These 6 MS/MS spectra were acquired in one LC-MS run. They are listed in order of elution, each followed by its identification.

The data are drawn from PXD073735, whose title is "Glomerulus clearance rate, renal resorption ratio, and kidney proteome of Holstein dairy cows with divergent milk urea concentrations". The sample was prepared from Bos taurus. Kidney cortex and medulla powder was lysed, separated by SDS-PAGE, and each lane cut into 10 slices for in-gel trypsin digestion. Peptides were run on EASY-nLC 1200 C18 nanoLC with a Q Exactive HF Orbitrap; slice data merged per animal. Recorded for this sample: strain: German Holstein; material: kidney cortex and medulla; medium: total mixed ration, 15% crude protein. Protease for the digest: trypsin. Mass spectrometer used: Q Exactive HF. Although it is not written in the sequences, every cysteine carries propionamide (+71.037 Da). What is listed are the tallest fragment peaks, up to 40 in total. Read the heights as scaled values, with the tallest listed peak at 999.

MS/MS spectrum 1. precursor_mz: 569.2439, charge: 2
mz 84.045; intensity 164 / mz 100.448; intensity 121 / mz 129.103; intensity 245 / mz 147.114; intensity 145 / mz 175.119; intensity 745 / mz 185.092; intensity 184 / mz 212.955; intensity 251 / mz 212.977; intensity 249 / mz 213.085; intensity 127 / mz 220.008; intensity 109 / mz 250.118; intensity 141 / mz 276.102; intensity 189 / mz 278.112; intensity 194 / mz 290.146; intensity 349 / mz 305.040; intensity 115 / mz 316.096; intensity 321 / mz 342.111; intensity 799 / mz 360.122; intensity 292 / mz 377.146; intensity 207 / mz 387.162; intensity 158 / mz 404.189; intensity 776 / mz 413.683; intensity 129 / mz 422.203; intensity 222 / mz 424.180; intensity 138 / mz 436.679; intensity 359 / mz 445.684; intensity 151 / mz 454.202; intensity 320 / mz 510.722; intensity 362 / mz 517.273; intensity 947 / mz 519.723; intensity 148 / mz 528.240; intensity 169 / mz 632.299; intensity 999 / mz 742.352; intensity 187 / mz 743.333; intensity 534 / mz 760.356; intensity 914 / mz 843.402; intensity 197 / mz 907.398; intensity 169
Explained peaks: 175.12 [y1 +R], 290.15 [y2 +D], 404.19 [y3 +N], 517.27 [y4 +L], 632.30 [y5 +D], 760.36 [y6 +Q], 907.40 [y7 +M(ox)], 454.20 [y7++], 387.16 [y3-NH3], 742.35 [y6-H2O], 743.33 [y6-NH3], 843.40 [y7-CH4SO], 422.20 [y7-CH4SO++], 445.68 [y7-NH3++], 213.09 [b2-H2O], 360.12 [b3-H2O], 276.10 [int. M(ox)Q], 377.15 [int. TM(ox)Q], 84.05 [immonium E-H2O]
Peptide call: ETM(ox)QDLNDR
Probability: 99%
Monoisotopic mass: 1136.4768 Da
Error: -3.1 ppm
Backbone bonds with an ion: 7 of 8
Organism: Bos taurus

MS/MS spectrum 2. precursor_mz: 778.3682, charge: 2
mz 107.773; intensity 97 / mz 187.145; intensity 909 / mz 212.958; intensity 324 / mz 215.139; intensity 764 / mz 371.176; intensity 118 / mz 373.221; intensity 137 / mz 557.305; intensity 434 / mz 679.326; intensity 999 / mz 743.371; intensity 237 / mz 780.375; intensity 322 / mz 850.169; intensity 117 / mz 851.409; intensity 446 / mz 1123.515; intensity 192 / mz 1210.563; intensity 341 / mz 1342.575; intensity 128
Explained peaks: 679.33 [y7], 780.38 [y8 +T], 851.41 [y9 +A], 1123.52 [y12 +GSQ], 1210.56 [y13 +S], 215.14 [b2 +TL], 187.15 [a2]
Peptide call: TLMSGSQATPSSSSSK
Probability: 90%
Monoisotopic mass: 1554.7196 Da
Error: +1.5 ppm
Backbone bonds with an ion: 6 of 15
Organism: Bos taurus

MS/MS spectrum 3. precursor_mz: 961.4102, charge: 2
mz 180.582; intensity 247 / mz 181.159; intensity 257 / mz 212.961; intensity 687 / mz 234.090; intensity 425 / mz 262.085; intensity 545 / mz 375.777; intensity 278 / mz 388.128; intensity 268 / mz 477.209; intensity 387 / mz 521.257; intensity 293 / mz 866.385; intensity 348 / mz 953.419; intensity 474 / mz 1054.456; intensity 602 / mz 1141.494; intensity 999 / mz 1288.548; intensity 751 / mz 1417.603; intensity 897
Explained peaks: 521.26 [y5], 866.39 [y9], 953.42 [y10 +S], 477.21 [y10++], 1054.46 [y11 +T], 1141.49 [y12 +S], 1288.55 [y13 +F], 1417.60 [y14 +E], 262.09 [b2 +SC], 388.13 [b4-H2O], 234.09 [a2]
Peptide call: SCSGVEFSTSGSSNTDTGK
Probability: 90%
Monoisotopic mass: 1920.8007 Da
Error: +2.7 ppm
Backbone bonds with an ion: 8 of 18

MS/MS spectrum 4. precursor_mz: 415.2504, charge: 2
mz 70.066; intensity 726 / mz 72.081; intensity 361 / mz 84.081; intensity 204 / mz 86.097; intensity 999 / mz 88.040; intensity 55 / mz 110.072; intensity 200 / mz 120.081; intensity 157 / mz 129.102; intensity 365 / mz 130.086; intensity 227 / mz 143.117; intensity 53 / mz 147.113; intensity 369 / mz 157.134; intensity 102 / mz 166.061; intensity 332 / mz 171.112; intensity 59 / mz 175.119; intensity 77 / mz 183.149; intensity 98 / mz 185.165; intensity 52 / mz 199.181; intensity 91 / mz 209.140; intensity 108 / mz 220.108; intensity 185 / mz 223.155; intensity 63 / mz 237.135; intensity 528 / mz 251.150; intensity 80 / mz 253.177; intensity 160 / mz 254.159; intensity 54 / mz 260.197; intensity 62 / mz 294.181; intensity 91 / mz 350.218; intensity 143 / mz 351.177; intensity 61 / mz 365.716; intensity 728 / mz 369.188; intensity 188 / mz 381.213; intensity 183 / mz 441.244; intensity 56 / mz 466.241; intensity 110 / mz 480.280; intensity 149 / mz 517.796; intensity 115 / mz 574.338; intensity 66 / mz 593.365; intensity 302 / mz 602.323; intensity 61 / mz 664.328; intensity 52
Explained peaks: 147.11 [y1 +K], 294.18 [y2 +F], 381.21 [y3 +S], 480.28 [y4 +V], 593.37 [y5 +I], 365.72 [y6++ +H], 237.14 [b2 +VH], 350.22 [b3 +I], 129.10 [y1-H2O], 130.09 [y1-NH3], 209.14 [a2], 223.16 [int. HI-CO], 251.15 [int. HI], 72.08 [immonium V], 84.08 [immonium K-NH3], 86.10 [immonium L/I], 110.07 [immonium H], 120.08 [immonium F]
Peptide call: VHIVSFK
Probability: 99%
Monoisotopic mass: 828.4858 Da
Error: +0.6 ppm
Backbone bonds with an ion: 6 of 6

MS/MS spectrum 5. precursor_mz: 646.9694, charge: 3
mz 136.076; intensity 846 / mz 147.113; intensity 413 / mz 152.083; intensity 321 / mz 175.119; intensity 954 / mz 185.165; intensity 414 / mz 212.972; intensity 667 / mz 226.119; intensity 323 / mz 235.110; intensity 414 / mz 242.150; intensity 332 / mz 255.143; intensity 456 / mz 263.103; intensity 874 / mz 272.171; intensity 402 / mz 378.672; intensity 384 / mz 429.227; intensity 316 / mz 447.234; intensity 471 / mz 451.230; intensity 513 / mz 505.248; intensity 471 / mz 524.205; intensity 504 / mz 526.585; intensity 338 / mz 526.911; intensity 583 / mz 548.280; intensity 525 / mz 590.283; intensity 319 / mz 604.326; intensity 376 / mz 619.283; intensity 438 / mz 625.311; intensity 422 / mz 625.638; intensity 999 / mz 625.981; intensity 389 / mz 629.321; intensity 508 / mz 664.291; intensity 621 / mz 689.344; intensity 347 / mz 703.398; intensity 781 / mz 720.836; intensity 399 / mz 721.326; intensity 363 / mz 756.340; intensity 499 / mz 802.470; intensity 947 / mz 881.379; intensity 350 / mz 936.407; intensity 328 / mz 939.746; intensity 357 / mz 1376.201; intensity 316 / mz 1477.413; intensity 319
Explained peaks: 175.12 [y1 +R], 447.23 [y4 +GTN], 619.28 [y6 +GD], 756.34 [y7 +H], 378.67 [y7++], 664.29 [y12++], 720.84 [y13++ +L], 263.10 [b2 +DF], 429.23 [y4-H2O], 235.11 [a2], 625.64 [p-CH4SO+++]
Peptide call: DFVHLSHSM(ox)LHGDGTNR
Probability: 90%
Monoisotopic mass: 1937.8802 Da
Error: +3.2 ppm
Backbone bonds with an ion: 7 of 16
Organism: Bos taurus

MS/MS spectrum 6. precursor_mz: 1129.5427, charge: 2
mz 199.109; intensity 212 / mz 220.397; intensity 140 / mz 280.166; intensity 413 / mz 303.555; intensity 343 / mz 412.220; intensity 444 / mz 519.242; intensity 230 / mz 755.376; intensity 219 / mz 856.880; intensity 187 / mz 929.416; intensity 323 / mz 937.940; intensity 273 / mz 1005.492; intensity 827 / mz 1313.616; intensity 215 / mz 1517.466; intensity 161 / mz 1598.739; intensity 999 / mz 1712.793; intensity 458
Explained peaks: 519.24 [y5], 755.38 [y7 +HV], 929.42 [y8 +C], 1313.62 [y12], 1598.74 [y15 +PST], 1712.79 [y16 +N], 1005.49 [y19++ +PTV], 199.11 [int. PT], 412.22 [int. PTVN]
Peptide call: TFPTVNPSTGDVICHVAEGDK
Probability: 90%
Monoisotopic mass: 2257.0685 Da
Error: +1.0 ppm
Backbone bonds with an ion: 7 of 20
Organism: Bos taurus